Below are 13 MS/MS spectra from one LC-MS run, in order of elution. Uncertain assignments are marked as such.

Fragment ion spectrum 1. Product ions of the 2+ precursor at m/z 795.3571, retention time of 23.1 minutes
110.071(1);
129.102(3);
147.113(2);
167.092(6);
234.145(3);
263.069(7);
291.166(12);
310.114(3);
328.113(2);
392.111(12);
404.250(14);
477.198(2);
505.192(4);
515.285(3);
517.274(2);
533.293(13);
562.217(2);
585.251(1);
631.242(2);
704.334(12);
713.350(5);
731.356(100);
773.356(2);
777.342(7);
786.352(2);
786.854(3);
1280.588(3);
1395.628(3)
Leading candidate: (cam)-HDTSASTQSTPASSR
Probability: 0.20
Other candidates: H(cam)DTSASTQSTPASSR [0.20]; anything else [0.60]
Same sequence; the site is what is uncertain.
Neutral mass: 1588.700 Da
Peaks accounted for under the best match:
  110.071 Imm-H
  167.092 a1
  310.114 b2
  517.274 y5
  786.352 precursor-H2O++
  786.854 precursor-NH3++
  1280.588 y13
  1395.628 y14

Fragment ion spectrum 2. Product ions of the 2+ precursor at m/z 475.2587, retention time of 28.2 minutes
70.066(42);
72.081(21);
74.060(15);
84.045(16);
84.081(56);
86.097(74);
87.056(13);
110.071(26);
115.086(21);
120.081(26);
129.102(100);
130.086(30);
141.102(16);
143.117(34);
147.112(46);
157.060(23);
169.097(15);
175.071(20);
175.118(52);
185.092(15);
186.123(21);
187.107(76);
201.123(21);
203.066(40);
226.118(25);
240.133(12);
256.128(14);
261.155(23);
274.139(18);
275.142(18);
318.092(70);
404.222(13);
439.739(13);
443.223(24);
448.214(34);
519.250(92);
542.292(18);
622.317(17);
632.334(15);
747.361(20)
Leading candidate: AAK(cam)DVFNK
Probability: 0.70
Other candidates: anything else [0.30]
Neutral mass: 948.503 Da
Peaks accounted for:
  72.081 Imm-V
  84.081 Imm-K-NH3
  87.056 Imm-N
  115.086 a2
  120.081 Imm-F
  129.102 y1-H2O
  130.086 y1-NH3
  147.112 y1
  261.155 y2
  404.222 y6++
  439.739 y7++
  443.223 b4
  542.292 b5
  622.317 y5

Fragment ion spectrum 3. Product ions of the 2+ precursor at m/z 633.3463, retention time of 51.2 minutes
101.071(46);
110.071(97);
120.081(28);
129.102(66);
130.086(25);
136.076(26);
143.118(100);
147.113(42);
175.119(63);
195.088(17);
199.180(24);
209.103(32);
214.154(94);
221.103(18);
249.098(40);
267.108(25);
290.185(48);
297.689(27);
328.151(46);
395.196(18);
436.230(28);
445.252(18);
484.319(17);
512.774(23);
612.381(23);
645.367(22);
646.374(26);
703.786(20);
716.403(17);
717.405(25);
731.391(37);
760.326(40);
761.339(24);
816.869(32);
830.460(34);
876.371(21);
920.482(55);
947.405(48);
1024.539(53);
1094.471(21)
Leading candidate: (cam)-AIGHVIEEGGVK
Probability: 0.30
Other candidates: anything else [0.70]
Neutral mass: 1264.678 Da
Peaks accounted for:
  101.071 a1
  110.071 Imm-H
  129.102 y1-H2O
  130.086 y1-NH3
  147.113 y1
  214.154 a2
  436.230 b4
  512.774 y10++
  731.391 y7
  830.460 y8
  1024.539 y10

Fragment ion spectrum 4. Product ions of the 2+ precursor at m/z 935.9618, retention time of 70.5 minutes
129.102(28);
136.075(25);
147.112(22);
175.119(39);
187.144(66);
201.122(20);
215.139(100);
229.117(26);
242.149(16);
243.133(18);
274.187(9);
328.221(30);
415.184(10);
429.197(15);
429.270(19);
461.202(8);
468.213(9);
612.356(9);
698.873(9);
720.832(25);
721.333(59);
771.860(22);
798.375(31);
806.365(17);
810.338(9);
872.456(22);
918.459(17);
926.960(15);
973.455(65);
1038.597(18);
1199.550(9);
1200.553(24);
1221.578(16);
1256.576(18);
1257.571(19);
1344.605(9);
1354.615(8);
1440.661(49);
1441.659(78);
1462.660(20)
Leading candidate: TLLTPSGPEPGAQAEGTDK isolated at M+2
Probability: 0.90
Explained intensity: 60%
Neutral mass: 1869.909 Da (M+2 peak)
Order taken from the database: T1-L2, P5-S6, P8-E9, P10-D18
Peaks accounted for:
  129.102 y1-H2O
  147.112 y1
  187.144 a2
  215.139 b2
  328.221 b3
  429.270 b4
  720.832 y15++
  721.333 y15++ isotope
  973.455 y10
  1199.550 y12
  1200.553 y12 isotope
  1256.576 y13
  1257.571 y13 isotope
  1440.661 y15
  1441.659 y15 isotope

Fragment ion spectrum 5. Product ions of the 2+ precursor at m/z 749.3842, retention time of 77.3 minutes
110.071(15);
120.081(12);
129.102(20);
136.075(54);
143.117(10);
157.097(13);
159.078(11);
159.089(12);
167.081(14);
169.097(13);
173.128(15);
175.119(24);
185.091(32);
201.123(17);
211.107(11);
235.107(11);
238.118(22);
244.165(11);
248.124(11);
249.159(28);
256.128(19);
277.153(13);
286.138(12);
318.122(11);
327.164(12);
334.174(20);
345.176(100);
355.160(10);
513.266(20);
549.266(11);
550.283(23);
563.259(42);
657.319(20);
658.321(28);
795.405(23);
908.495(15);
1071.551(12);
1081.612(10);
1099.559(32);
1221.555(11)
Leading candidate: QTAASAGLVDAPAPSAA
Probability: 0.60
Other candidates: anything else [0.40]
Neutral mass: 1496.754 Da
Peaks accounted for:
  248.124 y3
  327.164 y4-H2O
  345.176 y4
  355.160 b4-NH3
  513.266 y6

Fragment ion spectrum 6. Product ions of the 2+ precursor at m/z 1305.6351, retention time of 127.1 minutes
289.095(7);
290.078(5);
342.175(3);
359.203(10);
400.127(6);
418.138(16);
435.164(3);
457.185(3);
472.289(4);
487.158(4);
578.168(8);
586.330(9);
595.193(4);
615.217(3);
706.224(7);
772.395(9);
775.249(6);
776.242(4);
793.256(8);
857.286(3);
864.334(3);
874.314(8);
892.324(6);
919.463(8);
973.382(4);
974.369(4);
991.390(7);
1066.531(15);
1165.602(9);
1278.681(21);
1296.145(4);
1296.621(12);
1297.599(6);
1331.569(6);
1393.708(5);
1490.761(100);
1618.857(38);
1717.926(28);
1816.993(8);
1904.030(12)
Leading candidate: C(cam)EQC(cam)QSVVKPDIVFFGENLPSR isolated at M+1
Probability: 0.99
Explained intensity: 92%
Neutral mass: 2609.256 Da (M+1 peak)
Order taken from the database: C1-E2, G16-E17, P20-R22
Peaks accounted for:
  289.095 QC(cam) internal
  290.078 b2
  342.175 y3-NH3
  359.203 y3
  400.127 b3-H2O
  418.138 b3
  472.289 y4
  578.168 b4
  586.330 y5
  706.224 b5
  772.395 y7
  775.249 b6-H2O
  793.256 b6
  864.334 a7
  874.314 b7-H2O
  892.324 b7
  919.463 y8
  973.382 b8-H2O
  974.369 b8-NH3
  991.390 b8
  1066.531 y9
  1165.602 y10
  1278.681 y11
  1296.621 precursor-NH3++
  1331.569 b11
  1393.708 y12
  1490.761 y13
  1618.857 y14
  1717.926 y15
  1816.993 y16
  1904.030 y17

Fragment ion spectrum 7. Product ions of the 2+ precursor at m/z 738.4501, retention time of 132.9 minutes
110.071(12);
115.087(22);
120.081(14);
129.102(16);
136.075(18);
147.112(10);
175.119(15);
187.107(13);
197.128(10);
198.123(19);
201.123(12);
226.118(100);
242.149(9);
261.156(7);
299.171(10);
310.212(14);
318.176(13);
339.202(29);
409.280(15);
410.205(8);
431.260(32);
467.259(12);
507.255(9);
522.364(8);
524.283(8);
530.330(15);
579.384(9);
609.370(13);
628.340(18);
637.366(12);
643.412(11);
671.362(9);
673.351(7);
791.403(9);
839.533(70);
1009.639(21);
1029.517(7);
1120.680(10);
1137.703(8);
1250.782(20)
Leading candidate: PQLQGIPVLVLGNK
Probability: 0.99
Explained intensity: 76%
Neutral mass: 1474.886 Da
Order taken from the database: P1-Q2, P7-V8
Peaks accounted for:
  129.102 y1-H2O
  147.112 y1
  197.128 PV internal
  198.123 a2
  226.118 b2
  242.149 QL internal
  261.156 y2
  299.171 LQG internal
  310.212 IPV internal
  318.176 y3
  339.202 b3
  409.280 PVLV internal
  431.260 y4
  467.259 b4
  507.255 b5-NH3
  522.364 PVLVL internal
  524.283 b5
  530.330 y5
  579.384 PVLVLG internal
  609.370 a6
  637.366 b6
  643.412 y6
  839.533 y8
  1009.639 y10
  1120.680 y11-NH3
  1137.703 y11
  1250.782 y12

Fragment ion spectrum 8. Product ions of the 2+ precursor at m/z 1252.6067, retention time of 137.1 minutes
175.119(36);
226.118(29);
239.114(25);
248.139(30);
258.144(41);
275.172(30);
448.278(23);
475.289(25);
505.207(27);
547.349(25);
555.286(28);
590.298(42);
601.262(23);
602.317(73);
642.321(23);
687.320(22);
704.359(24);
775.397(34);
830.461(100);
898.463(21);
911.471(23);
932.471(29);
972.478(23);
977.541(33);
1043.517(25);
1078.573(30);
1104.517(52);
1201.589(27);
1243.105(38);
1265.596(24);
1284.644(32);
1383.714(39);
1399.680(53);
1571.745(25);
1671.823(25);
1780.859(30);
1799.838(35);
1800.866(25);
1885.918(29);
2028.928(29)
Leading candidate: EWSGLLEELARN(deam)GDIDNDTVQK isolated at M+1
Probability: 0.90
Explained intensity: 35%
Neutral mass: 2503.199 Da (M+1 peak)
Order taken from the database: E1-R11, G13-D14, I15-D16, N17-D18, T19-V20, Q21-K22
Peaks accounted for:
  258.144 y2-NH3
  275.172 y2
  475.289 y4
  601.262 y11-H2O++
  687.320 y6-NH3
  704.359 y6
  932.471 y8
  1104.517 y10
  1243.105 precursor-H2O++
  1284.644 b11
  1399.680 b12
  1571.745 b14
  1799.838 b16
  2028.928 b18

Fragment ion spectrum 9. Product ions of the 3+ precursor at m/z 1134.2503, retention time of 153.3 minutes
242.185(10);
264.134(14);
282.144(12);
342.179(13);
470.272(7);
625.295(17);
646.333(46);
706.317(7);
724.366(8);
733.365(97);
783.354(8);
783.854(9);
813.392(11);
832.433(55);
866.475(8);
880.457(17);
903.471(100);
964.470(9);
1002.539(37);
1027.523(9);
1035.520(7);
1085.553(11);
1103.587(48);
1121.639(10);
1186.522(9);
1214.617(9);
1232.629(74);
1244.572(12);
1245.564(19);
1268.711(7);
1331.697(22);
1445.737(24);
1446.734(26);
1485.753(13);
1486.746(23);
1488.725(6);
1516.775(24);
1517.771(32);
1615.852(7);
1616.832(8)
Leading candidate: LKPPFPADVGVFGC(cam)PTTVANVETVAVSPTIC(cam)R isolated at M+1
Probability: 0.40
Other candidates: LKPPFPADVGVFGC(cam)PTTVAN(deam)VETVAVSPTIC(cam)R [0.30]; anything else [0.30]
Deamidation and a 13C precursor both add about 1 Da.
Neutral mass: 3399.729 Da (M+1 peak)
Peaks accounted for under the best match:
  242.185 b2
  342.179 PPF internal
  470.272 KPPF internal
  625.295 PPFPAD internal
  646.333 y5
  733.365 y6
  832.433 y7
  866.475 b8
  903.471 y8
  1002.539 y9
  1103.587 y10
  1121.639 b11
  1214.617 y11-H2O
  1232.629 y11
  1268.711 b12
  1331.697 y12
  1445.737 y13
  1446.734 y13 isotope
  1485.753 b14
  1486.746 b14 isotope
  1516.775 y14
  1517.771 y14 isotope
  1615.852 y15

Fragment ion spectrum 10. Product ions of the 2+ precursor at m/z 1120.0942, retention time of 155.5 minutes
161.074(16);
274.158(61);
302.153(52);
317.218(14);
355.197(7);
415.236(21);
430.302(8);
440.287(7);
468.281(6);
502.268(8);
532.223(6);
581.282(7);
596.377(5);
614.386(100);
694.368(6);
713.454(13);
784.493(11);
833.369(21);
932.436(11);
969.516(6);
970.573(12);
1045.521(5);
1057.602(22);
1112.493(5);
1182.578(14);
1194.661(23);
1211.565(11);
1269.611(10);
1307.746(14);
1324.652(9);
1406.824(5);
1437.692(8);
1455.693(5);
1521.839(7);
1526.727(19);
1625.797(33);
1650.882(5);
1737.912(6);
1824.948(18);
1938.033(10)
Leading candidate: (cam)-MLISSEDVLHSWAVPSLGLK
Probability: 0.65
Other candidates: anything else [0.35]
Neutral mass: 2238.174 Da
Peaks accounted for:
  161.074 a1
  274.158 a2
  302.153 b2
  317.218 y3
  355.197 AVPS internal
  415.236 b3
  430.302 y4
  468.281 PSLGL internal
  502.268 b4
  596.377 y6-H2O
  614.386 y6
  713.454 y7
  784.493 y8
  833.369 b7
  932.436 b8
  969.516 y18++
  970.573 y9
  1045.521 b9
  1057.602 y10
  1182.578 b10
  1194.661 y11
  1269.611 b11
  1307.746 y12
  1406.824 y13
  1437.692 b12-H2O
  1455.693 b12
  1521.839 y14
  1526.727 b13
  1625.797 b14
  1650.882 y15
  1737.912 y16
  1824.948 y17
  1938.033 y18

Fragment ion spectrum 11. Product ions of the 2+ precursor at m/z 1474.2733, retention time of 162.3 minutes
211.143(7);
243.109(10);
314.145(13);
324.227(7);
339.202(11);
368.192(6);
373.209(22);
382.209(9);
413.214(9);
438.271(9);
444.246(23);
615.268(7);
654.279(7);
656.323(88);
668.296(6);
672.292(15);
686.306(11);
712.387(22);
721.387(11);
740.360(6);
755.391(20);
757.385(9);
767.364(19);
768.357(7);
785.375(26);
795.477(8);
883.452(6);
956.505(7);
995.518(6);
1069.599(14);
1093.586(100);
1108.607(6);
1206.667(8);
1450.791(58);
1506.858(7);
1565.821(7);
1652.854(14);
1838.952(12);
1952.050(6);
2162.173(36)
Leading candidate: GGQAVDSGIPLLSVSDPFIPLQVPDAPEK isolated at M+1
Probability: 0.99
Explained intensity: 84%
Neutral mass: 2946.532 Da (M+1 peak)
Order taken from the database: G1-Q3, D6-S7, P10-L11, S13-V14, P17-F18, P20-L21, P24-D25, P27-K29
Peaks accounted for:
  211.143 IP internal
  243.109 b3
  314.145 b4
  324.227 IPL internal
  339.202 PLQ internal
  373.209 y3
  413.214 b5
  438.271 PLQV internal
  444.246 y4
  615.268 b7
  654.279 b8-H2O
  656.323 y6
  672.292 b8
  755.391 y7
  757.385 a9
  767.364 b9-H2O
  768.357 b9-NH3
  785.375 b9
  883.452 y8
  995.518 b11
  1093.586 y10
  1108.607 b12
  1206.667 y11
  1450.791 y13
  1565.821 y14
  1652.854 y15
  1838.952 y17
  1952.050 y18
  2162.173 y20

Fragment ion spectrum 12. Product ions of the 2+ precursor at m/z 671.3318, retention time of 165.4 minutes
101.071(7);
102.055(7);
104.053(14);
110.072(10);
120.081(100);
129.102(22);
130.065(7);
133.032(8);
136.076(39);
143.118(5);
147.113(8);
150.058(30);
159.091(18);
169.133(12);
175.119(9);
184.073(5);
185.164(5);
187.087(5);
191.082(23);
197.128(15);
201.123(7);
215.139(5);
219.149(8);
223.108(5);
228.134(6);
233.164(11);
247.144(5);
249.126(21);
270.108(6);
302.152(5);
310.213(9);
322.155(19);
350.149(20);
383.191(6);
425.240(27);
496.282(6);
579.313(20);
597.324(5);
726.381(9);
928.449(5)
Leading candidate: YWPVLDATFVM
Probability: 0.60
Other candidates: anything else [0.40]
Neutral mass: 1340.649 Da
Peaks accounted for:
  104.053 Imm-M
  120.081 Imm-F
  136.076 Imm-Y
  150.058 y1
  159.091 Imm-W
  169.133 PV-CO internal
  197.128 PV internal
  219.149 FV-CO internal
  247.144 FV internal
  249.126 y2
  310.213 PVL internal
  322.155 a2
  350.149 b2
  425.240 PVLD internal
  597.324 PVLDAT internal
  928.449 b8-H2O

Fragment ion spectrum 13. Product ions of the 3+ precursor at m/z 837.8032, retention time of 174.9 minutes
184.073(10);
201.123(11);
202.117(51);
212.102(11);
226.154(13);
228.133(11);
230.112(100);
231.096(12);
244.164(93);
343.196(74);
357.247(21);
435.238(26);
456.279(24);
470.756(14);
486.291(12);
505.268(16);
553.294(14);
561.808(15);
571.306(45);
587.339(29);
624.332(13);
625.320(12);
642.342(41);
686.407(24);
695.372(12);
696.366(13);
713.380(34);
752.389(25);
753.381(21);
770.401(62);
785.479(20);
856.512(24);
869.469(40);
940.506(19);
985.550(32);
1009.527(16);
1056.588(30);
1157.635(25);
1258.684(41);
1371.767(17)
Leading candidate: (cam)-TALLDAAGVASLLTTAEAVVTEIPK
Probability: 0.75
Other candidates: anything else [0.25]
Neutral mass: 2510.388 Da
Peaks accounted for:
  201.123 SL internal
  202.117 a2
  212.102 b2-H2O
  226.154 y2-H2O
  228.133 AGV internal
  230.112 b2
  231.096 TE internal
  244.164 y2
  343.196 b3
  357.247 y3
  456.279 b4
  486.291 y4
  553.294 b5-H2O
  571.306 b5
  587.339 y5
  624.332 b6-H2O
  642.342 b6
  686.407 y6
  695.372 b7-H2O
  713.380 b7
  752.389 b8-H2O
  770.401 b8
  785.479 y7
  856.512 y8
  869.469 b9
  940.506 b10
  985.550 y9
  1009.527 b11-H2O
  1056.588 y10
  1157.635 y11
  1258.684 y12
  1371.767 y13

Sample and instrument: The sample was sourced from Mus musculus. Sample details: genotype: wild type. Proteins were digested with trypsin. Fragmentation: HCD; instrument: Q Exactive Plus.